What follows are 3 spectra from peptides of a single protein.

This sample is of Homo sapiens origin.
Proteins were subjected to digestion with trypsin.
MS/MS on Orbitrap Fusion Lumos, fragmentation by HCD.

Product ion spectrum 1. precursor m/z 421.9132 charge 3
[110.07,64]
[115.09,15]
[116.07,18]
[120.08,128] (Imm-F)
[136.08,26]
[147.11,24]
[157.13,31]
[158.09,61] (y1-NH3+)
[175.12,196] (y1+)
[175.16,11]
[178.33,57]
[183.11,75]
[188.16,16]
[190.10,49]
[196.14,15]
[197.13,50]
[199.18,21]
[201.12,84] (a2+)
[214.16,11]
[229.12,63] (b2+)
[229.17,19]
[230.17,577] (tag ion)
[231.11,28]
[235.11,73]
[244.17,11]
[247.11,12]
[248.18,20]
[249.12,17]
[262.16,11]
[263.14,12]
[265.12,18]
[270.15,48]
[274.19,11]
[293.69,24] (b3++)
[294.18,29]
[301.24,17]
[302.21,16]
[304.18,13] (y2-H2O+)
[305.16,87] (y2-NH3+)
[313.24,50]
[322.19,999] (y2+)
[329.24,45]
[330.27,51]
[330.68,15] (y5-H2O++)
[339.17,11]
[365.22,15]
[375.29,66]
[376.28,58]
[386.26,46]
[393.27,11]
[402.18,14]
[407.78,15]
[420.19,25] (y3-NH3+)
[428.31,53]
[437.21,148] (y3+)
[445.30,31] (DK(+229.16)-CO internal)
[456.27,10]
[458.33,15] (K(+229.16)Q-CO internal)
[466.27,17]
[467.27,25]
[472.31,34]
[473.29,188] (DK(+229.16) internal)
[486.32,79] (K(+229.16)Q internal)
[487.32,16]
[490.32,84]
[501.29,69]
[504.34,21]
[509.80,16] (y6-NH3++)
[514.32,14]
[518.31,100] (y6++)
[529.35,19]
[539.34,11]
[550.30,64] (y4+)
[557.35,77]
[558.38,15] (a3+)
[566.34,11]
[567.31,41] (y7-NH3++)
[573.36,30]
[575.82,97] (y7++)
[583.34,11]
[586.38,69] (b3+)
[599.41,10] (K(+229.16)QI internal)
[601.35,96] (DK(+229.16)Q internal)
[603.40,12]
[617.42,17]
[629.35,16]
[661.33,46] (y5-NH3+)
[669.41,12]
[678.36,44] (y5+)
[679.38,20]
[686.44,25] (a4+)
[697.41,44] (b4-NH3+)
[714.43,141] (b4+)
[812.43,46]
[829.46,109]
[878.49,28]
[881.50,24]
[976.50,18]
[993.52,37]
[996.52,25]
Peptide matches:
#1 IDK(+229.16)QIDFR, almost certain, 99%

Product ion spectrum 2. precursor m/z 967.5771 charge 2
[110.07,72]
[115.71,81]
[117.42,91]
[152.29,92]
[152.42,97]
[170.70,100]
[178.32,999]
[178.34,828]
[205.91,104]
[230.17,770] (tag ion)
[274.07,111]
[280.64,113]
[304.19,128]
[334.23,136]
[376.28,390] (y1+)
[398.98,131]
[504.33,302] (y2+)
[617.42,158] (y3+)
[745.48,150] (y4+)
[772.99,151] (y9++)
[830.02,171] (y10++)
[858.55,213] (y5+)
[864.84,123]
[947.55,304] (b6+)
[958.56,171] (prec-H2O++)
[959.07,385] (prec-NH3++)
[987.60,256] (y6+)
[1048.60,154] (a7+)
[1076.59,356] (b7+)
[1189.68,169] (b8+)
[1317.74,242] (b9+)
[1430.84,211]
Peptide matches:
#1 FQNSLK(+229.16)ELQLQK(+229.16), almost certain, 99%

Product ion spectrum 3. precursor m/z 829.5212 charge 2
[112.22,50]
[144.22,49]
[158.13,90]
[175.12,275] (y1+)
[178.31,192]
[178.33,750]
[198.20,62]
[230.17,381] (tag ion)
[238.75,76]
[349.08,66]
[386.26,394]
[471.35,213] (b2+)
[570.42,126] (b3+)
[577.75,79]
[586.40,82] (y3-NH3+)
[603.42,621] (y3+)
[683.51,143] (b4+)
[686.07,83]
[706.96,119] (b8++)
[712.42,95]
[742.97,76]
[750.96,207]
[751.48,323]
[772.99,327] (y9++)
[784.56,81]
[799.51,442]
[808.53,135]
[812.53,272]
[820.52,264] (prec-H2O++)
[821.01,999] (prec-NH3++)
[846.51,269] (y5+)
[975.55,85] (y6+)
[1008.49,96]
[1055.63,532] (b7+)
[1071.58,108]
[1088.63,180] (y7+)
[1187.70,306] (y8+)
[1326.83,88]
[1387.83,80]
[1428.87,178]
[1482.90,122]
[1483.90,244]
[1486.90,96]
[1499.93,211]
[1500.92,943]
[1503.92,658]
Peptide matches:
#1 IK(+229.16)VLEQDK(+229.16)AR, almost certain, 99%

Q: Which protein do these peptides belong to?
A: Desmoplakin (DSP, P15924).